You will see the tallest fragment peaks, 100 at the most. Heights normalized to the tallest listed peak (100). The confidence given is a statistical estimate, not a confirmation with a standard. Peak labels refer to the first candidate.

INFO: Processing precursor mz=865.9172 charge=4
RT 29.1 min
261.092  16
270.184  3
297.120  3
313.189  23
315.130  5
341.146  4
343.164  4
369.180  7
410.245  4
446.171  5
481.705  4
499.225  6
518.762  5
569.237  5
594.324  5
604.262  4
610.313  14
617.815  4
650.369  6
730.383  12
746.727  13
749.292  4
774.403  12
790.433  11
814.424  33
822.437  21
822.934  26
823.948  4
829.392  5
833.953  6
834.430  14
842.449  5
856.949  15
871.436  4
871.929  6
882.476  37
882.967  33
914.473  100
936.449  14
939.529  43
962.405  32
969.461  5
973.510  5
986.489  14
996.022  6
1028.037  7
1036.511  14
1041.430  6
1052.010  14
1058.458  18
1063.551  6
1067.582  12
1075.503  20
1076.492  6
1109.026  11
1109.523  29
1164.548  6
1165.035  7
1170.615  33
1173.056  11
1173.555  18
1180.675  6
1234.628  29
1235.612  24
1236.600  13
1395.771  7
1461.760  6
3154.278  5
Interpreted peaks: 650.369 -> y5, 1036.511 -> y9, 518.762 -> y9++, 1234.628 -> y11, 617.815 -> y11++, 730.383 -> y13++, 822.437 -> y15++, 914.473 -> y17++, 1028.037 -> y19++, 1063.551 -> y20++, 499.225 -> b5, 962.405 -> b9, 1075.503 -> b10, 834.430 -> y7-H2O, 1170.615 -> y11-CH4SO, 1395.771 -> y13-CH4SO, 790.433 -> y15-CH4SO++, 856.949 -> y16-H2O++, 882.476 -> y17-CH4SO++, 569.237 -> b6-NH3, 1058.458 -> b10-NH3, 297.120 -> internal EAN-H2O, 313.189 -> internal SPK, 315.130 -> internal EAN, 343.164 -> internal NDI, 369.180 -> internal PSPS, 410.245 -> internal PSPK, 446.171 -> internal MEAN, 822.934 -> y15++ iso1
Matches:
1. NVGNNSFNDIMEANLPSPSPKPTPSSDM(+15.99)TVRK (high, 90%)
PTMs: oxidation on M28; Cleavages seen: 11 of 31; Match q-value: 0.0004; Organism: Homo sapiens; Measured neutral mass: 3459.640 Da; Order not shown by the fragments: N1-N5, S6-D9, M11-E12, N14-L15, P16-S17, P18-S19, P20-K21, P22-T23, P24-D27, M28-K32

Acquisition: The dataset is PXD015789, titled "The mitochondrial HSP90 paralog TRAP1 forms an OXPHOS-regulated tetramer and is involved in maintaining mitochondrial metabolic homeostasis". The sample originates from Homo sapiens. Experimental condition: strain: HEK293T; material: mitochondrial lysate pull-down; treatment: bait: TRAP1 E115A/R402A (low ATPase). The protease here was trypsin. These are HCD spectra acquired on Q Exactive.